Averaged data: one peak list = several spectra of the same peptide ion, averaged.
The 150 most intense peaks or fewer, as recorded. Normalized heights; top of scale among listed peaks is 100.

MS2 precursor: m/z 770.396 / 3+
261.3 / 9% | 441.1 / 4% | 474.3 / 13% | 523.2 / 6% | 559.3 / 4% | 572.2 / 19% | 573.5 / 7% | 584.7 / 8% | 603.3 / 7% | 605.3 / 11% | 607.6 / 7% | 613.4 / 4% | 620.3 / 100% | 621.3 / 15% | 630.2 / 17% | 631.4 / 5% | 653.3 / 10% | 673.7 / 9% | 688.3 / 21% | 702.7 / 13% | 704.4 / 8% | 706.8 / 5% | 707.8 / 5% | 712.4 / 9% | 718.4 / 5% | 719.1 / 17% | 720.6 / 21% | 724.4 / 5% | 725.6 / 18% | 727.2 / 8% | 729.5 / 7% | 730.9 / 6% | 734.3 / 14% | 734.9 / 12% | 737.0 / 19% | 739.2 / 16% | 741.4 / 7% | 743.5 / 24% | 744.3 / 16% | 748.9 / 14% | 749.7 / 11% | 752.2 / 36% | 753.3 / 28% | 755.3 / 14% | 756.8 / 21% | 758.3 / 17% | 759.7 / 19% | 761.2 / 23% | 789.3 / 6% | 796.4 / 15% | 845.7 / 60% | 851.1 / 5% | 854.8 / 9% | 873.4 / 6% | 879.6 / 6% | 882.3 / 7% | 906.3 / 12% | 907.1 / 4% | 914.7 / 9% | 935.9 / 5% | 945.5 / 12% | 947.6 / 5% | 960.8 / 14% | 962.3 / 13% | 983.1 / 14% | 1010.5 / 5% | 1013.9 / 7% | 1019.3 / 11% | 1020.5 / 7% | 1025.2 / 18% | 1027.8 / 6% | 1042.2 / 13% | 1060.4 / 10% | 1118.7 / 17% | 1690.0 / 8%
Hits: {"VVNM(ox)AVIYLVDIDEVPDFNK": "90%"}
Formula: C105H165N23O33S
Monoisotopic mass: 2308.1661 Da
Share of listed intensity explained: 34%
Cleavages seen: 9 of 19
Stretches of unproven order: V1-V6, L9-V10, D11-I12, D13-E14, D17-F18, N19-K20
Ions assigned: 261.3 is y2 | 523.2 is y4 | 603.3 is y5-NH3 | 613.4 is b6-NH3 | 620.3 is y5 | 621.3 is y5 isotope | 630.2 is b6 | 673.7 is b12++ | 702.7 is y12++ | 743.5 is b7 | 796.4 is b14++ | 845.7 is b15++ | 906.3 is b8 | 945.5 is y8-H2O | 1025.2 is b18++ | 1118.7 is b10 | 1690.0 is b15

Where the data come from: Sample organism: Schizosaccharomyces pombe. Fragmentation method: CID. Expect fragment mass errors of up to 0.5 m/z.